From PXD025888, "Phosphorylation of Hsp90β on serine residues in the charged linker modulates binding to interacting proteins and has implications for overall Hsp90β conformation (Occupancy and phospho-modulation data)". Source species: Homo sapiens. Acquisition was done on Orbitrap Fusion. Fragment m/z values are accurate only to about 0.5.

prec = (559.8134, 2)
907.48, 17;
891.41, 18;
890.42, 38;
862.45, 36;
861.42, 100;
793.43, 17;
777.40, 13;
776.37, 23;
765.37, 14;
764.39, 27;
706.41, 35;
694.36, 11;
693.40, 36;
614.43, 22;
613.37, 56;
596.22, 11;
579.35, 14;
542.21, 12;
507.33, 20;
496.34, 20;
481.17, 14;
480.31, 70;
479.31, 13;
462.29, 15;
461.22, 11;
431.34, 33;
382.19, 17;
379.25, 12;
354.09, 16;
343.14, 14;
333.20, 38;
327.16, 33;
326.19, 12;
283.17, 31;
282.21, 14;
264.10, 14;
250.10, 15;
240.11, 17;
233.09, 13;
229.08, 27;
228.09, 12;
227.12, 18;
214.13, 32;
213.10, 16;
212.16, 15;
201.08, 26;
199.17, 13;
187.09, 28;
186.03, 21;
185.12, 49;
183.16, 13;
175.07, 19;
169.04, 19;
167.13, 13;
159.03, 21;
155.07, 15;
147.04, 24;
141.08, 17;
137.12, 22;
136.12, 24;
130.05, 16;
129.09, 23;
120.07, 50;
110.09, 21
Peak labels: 185.12 is y1 +R[+10.0083] | 282.21 is y2 +P | 480.31 is y4 +PT | 579.35 is y5 +V | 693.40 is y6 +N | 764.39 is y7 +A | 861.42 is y8 +P | 431.34 is y8(2+) | 167.13 is y1-H2O | 462.29 is y4-H2O | 240.11 is b3-H2O | 327.16 is a4 | 481.17 is y4 iso1 | 694.36 is y6 iso1 | 765.37 is y7 iso1 | 862.45 is y8 iso1
Sequence: GSLPANVPTPR[+10.0083] 99%
Molecular formula: C42[13C]6H81N11[15N]4O15 | Precursor error: +0.3 ppm | Protein: Cleavage stimulation factor subunit 2 (CSTF2, P33240) | Species: Homo sapiens | Neutral mass: 1117.612 Da | Residues the ladder does not order: G1-L3, P8-T9